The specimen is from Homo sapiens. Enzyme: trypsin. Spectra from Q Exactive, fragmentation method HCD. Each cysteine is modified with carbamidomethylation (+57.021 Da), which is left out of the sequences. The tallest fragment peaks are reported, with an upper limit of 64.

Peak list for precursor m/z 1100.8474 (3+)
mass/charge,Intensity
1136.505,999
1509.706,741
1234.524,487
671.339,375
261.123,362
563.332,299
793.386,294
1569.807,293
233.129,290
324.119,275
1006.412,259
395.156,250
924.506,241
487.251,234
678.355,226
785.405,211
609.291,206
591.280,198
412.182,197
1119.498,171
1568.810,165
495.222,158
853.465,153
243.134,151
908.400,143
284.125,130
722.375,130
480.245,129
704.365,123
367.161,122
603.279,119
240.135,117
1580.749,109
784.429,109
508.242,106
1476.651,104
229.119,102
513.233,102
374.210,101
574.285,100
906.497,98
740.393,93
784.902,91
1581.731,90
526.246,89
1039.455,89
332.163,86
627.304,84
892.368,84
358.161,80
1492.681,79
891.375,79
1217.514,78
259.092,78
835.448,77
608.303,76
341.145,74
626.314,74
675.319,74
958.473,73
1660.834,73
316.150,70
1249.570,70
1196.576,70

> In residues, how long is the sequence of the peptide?
Length: 28 residues.

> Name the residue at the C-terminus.
Residue: arginine (R).

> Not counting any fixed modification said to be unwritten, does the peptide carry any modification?
Nope.

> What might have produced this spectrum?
{"NPFSTQDTDLDLEMLAPYIPMDDDFQLR": "secure"}

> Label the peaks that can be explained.
| m/z | ion |
|---|---|
| 563.33 | y4 |
| 678.36 | y5 |
| 793.39 | y6 |
| 1039.46 | y8 |
| 1136.51 | y9 |
| 1509.71 | y12 |
| 1580.75 | y13 |
| 675.32 | b6 |
| 891.38 | b8 |
| 1006.41 | b9 |
| 1119.50 | b10 |
| 1234.52 | b11 |
| 1476.65 | b13 |
| 1492.68 | y12-17 |
| 1196.58 | y20-18^2 |
| 332.16 | internal PFS |
| 358.16 | internal DLE |
| 374.21 | internal PYI |

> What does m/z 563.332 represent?
The signal at m/z 563.332 corresponds to y4, namely the last 4 residues (FQLR), charge 1+.

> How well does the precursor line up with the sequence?
Theory gives m/z 1100.8407; the error is then +6.1 ppm.

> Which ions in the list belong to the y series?
y4, y5, y6, y8, y9, y12 and y13.

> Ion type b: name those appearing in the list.
b6, b8, b9, b10, b11 and b13.